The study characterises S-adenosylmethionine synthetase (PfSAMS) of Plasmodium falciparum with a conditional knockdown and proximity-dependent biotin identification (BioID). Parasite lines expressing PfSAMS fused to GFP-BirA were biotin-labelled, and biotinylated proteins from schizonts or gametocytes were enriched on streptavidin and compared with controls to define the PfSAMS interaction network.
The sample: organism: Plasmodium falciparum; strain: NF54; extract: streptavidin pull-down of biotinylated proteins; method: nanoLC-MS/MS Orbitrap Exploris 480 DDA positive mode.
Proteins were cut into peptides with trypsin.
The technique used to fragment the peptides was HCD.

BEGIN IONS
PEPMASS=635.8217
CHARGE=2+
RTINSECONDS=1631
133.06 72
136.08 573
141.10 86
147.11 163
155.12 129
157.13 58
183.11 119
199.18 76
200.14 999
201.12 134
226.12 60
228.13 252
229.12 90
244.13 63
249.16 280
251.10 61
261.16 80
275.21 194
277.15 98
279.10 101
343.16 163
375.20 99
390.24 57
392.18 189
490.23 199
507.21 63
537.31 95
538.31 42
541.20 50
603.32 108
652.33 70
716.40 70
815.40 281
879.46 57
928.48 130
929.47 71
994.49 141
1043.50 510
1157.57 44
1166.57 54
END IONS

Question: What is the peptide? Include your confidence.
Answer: NIDIYDFDKK
Confidence: confident, 99%

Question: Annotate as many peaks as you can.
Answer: 147.11 (y1) | 275.21 (y2) | 390.24 (y3) | 537.31 (y4) | 652.33 (y5) | 815.40 (y6) | 928.48 (y7) | 1043.50 (y8) | 228.13 (b2) | 343.16 (b3) | 200.14 (a2) | 201.12 (internal ID-28) | 229.12 (internal ID) | 244.13 (internal DK) | 249.16 (internal IY-28) | 251.10 (internal YD-28) | 277.15 (internal IY) | 279.10 (internal YD) | 392.18 (internal DIY) | 507.21 (internal DIYD) | 541.20 (internal YDFD) | 136.08 (Imm-Y)

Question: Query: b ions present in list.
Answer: b2 and b3.

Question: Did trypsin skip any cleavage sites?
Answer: 1 left uncut: after K9.

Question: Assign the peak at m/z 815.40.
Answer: What appears at m/z 815.40 is y6, namely the last 6 residues (YDFDKK), charge 1+.